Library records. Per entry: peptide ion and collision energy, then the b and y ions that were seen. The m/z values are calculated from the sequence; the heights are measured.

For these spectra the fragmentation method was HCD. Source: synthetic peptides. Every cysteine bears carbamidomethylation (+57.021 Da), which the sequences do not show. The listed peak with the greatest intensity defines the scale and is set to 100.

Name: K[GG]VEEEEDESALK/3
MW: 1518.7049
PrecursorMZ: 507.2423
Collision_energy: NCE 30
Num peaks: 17
147.113 34 y_1
260.197 21 y_2
331.234 14 y_3
331.671 3 y_6++
342.214 30 b_2
365.174 3 b_5++
418.266 46 y_4
471.256 28 b_3
547.309 34 y_5
600.299 40 b_4
662.336 100 y_6
729.341 46 b_5
791.378 41 y_7
858.384 7 b_6
920.421 12 y_8
973.411 5 b_7
1049.463 6 y_9

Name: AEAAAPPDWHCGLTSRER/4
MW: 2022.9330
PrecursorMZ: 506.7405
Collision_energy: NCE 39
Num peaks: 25
175.119 25 y_1
201.087 56 b_2
272.124 20 b_3
274.151 1 y_4++
304.162 3 y_2
343.161 5 b_4
372.517 3 y_9+++
409.728 4 y_7++
434.544 8 y_10+++
460.263 2 y_3
472.886 4 y_11+++
489.743 19 y_8++
505.237 38 y_12+++
537.588 42 y_13+++
547.295 2 y_4
558.272 28 y_9++
608.304 2 b_7
648.342 3 y_5
651.312 87 y_10++
708.826 35 y_11++
757.352 100 y_12++
805.878 19 y_13++
818.448 3 y_7
841.397 5 y_14++
978.479 3 y_8

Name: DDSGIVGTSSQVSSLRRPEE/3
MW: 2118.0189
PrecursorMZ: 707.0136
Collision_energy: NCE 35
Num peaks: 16
148.060 16 y_1
231.061 19 b_2
318.093 4 b_3
374.156 9 y_3
375.115 25 b_4
487.257 1 y_8++
488.199 10 b_5
644.336 6 y_11++
686.358 2 y_5
687.852 9 y_12++
738.376 12 y_13++
766.887 95 y_14++
816.421 100 y_15++
872.963 10 y_16++
901.474 8 y_17++
944.990 7 y_18++

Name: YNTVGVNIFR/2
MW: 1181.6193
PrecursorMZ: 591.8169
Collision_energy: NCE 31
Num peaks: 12
175.119 6 y_1
278.114 33 b_2
322.187 5 y_2
379.161 15 b_3
402.740 1 y_7++
435.271 3 y_3
549.314 16 y_4
648.383 10 y_5
705.404 100 y_6
804.473 35 y_7
905.520 46 y_8
1019.563 8 y_9

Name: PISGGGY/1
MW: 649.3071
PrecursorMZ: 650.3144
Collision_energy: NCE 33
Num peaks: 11
182.081 42 y_1
211.144 63 b_2
239.103 43 y_2
296.124 48 y_3
298.176 79 b_3
353.146 54 y_4
355.198 18 b_4
412.219 8 b_5
440.178 100 y_5
469.241 84 b_6
553.262 17 y_6

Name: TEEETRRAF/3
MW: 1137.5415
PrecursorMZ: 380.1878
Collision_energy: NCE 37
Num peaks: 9
166.086 43 y_1
231.098 70 b_2
237.123 10 y_2
275.166 5 y_4++
325.690 70 y_5++
390.212 33 y_6++
393.224 27 y_3
454.733 100 y_7++
519.254 81 y_8++

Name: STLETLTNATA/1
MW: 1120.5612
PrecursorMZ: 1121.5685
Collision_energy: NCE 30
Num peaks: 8
189.087 13 b_2
302.171 25 b_3
431.214 75 b_4
532.261 65 b_5
645.345 45 b_6
746.393 32 b_7
860.436 18 b_8
931.473 100 b_9